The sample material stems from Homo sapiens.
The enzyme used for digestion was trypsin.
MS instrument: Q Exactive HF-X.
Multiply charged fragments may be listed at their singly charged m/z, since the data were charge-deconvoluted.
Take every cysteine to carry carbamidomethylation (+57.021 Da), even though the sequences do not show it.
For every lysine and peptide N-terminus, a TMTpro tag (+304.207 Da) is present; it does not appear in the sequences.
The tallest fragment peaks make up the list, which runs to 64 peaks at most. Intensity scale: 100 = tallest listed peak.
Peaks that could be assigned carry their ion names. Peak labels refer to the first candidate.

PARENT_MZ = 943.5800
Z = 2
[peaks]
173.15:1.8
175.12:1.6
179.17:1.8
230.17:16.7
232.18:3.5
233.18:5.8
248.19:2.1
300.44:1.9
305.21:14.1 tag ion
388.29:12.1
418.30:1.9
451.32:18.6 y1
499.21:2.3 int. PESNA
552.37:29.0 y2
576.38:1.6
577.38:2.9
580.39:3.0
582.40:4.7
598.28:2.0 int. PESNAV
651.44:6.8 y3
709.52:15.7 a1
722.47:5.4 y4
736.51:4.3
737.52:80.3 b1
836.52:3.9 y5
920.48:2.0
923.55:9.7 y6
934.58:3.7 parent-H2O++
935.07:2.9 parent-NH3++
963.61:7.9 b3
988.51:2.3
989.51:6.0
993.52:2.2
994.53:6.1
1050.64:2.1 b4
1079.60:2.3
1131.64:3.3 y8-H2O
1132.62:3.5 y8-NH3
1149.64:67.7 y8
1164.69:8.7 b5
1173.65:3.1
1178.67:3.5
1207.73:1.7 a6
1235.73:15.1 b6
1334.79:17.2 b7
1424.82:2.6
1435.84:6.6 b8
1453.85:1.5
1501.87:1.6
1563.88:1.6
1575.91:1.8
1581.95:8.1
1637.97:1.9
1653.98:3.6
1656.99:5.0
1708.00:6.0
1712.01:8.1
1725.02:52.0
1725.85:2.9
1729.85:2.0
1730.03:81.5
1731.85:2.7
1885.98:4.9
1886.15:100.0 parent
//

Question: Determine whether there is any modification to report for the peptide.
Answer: No modifications to list.

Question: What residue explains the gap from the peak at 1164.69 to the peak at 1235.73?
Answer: Gap: 71.04 | Match: alanine (A) | Residue mass: 71.04

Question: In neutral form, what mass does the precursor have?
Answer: That works out to 1885.145 Da: (m/z − 1.00728) × 2.

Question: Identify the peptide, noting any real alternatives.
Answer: KPESNAVTK, probability 0.99

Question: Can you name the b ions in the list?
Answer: b1, b3, b4, b5, b6, b7 and b8.

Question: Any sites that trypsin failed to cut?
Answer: Zero.